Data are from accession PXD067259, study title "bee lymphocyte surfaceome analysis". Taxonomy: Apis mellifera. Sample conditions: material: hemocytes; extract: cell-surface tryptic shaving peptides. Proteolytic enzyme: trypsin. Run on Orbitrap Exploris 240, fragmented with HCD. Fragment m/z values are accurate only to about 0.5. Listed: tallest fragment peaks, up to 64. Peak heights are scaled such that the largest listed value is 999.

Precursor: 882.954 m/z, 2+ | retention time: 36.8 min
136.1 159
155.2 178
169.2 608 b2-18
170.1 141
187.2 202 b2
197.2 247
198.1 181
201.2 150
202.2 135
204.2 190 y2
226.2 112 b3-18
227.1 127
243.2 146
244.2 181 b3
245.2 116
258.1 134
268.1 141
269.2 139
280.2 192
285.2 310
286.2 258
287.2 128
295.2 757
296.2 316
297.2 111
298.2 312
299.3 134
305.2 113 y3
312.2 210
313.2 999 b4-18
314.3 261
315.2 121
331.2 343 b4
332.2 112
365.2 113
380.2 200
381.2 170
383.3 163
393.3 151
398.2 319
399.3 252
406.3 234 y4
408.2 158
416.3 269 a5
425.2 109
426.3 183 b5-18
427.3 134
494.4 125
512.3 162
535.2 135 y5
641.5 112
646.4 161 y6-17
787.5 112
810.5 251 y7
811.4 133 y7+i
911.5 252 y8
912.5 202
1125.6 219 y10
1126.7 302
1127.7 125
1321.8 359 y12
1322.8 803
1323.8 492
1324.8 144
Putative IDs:
- EGGSIPVTLTFQETTGK (confidence 0.99)
Mods: none
Elemental formula: C77H125N19O28
Calculated mass: 1763.8941 Da
Matched intensity: 34%
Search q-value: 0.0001
Observed mass: 1763.893 Da